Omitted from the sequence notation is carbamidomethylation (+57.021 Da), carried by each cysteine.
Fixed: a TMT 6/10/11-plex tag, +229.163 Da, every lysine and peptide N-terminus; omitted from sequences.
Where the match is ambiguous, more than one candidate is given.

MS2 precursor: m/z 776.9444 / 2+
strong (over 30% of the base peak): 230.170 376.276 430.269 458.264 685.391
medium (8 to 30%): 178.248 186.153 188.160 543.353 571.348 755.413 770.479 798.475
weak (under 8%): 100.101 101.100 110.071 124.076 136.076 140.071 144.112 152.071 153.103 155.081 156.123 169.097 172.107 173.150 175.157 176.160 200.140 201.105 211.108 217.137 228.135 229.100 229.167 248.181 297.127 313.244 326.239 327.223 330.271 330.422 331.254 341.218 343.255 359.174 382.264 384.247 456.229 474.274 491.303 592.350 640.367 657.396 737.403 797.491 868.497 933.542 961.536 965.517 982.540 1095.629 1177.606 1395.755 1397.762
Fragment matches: 376.28 y1 +K, 491.30 y2 +D, 592.35 y3 +T, 755.41 y4 +Y, 868.50 y5 +L, 982.54 y6 +N, 1095.63 y7 +I, 327.22 b1 +P, 458.26 b2 +M, 571.35 b3 +I, 685.39 b4 +N, 798.48 b5 +L, 961.54 b6 +Y, 1177.61 b8 +TD, 474.27 y2-NH3, 737.40 y4-H2O, 965.52 y6-NH3, 430.27 a2, 543.35 a3, 657.40 a4, 770.48 a5, 933.54 a6, 200.14 internal IN-CO, 228.14 internal IN, 341.22 internal INL, 359.17 internal MIN, 136.08 imm Y, 230.17 cleaved tag
Sequence: PMINLYTDK, 99%
Mods: only the fixed ones
Elemental formula: C65[13C]8H119N13[15N]2O19S
Calculated mass: 1551.8736 Da
Precursor mass error: +0.4 ppm
Matched intensity: 78%
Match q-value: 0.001
Protein: TATA-binding protein-associated factor 2N (TAF15, Q92804)
Measured neutral mass: 1551.874 Da
Residues the ladder does not order: none

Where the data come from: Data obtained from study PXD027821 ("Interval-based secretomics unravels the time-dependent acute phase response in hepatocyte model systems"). Source organism: Homo sapiens. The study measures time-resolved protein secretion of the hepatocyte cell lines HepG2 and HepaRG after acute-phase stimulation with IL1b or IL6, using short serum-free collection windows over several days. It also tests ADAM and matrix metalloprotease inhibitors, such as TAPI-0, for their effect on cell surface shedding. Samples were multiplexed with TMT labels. Recorded for this sample: material: secretome (cell culture supernatant). The proteins had been digested by trypsin. The instrument used was Q Exactive.